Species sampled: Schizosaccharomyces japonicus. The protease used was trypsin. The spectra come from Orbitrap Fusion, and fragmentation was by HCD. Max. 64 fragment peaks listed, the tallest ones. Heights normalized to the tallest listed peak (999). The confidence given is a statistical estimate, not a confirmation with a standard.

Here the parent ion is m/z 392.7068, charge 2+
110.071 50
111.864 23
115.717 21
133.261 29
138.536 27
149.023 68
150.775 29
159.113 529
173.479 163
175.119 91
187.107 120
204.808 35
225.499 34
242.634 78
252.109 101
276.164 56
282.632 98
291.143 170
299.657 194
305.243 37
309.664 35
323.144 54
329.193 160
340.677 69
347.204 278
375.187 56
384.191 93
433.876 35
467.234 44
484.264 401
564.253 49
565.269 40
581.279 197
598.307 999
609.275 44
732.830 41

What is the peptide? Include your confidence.
SVNHATR 0.98

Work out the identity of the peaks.
- 175.119: y1
- 276.164: y2
- 347.204: y3
- 484.264: y4
- 242.634: y4++
- 598.307: y5
- 299.657: y5++
- 187.107: b2
- 329.193: y3-H2O
- 467.234: y4-NH3
- 581.279: y5-NH3
- 291.143: y5-NH3++
- 340.677: y6-NH3++
- 159.113: a2
- 384.191: precursor-NH3++
- 252.109: int NH
- 323.144: int NHA
- 110.071: imm. H

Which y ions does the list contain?
y1, y2, y3, y4 and y5.